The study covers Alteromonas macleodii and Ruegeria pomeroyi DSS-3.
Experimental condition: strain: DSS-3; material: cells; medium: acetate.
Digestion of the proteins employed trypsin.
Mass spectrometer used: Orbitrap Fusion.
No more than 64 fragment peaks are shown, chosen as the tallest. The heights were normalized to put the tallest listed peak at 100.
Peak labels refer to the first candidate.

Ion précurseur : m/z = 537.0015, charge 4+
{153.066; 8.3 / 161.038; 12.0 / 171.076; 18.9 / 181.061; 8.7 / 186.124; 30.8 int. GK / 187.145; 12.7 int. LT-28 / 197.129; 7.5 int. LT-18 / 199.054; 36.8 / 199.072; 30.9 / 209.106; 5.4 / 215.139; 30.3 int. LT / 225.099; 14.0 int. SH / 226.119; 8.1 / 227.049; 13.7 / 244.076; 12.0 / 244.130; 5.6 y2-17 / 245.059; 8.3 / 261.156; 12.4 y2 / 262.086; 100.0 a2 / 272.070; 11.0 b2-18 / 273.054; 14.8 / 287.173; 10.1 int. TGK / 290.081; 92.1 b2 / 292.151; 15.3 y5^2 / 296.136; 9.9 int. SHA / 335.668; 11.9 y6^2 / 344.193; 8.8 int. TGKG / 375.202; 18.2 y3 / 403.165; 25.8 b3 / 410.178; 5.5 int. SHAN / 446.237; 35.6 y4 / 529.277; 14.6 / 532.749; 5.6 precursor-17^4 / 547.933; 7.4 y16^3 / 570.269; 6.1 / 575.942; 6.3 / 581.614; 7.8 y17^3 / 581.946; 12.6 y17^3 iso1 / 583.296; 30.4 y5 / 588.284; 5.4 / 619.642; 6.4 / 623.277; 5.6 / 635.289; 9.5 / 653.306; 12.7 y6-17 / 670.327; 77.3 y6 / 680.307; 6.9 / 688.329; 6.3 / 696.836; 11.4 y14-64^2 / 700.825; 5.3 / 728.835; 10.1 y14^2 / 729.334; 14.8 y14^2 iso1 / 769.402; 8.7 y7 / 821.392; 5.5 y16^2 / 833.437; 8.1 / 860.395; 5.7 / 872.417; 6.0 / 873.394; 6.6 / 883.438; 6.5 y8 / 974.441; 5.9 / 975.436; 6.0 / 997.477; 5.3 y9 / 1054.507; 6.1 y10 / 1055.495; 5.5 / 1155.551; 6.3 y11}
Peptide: C(cam)ELTGKGPM(ox)TGNNVSHANNK, confident
PTMs: carbamidomethylation on C1 and oxidation on M9
Formula: C85H141N29O32S2
Monoisotopic mass: 2143.9739 Da
Error: +1.4 ppm
Share of listed intensity explained: 70%
Cleavages seen: 14 of 19
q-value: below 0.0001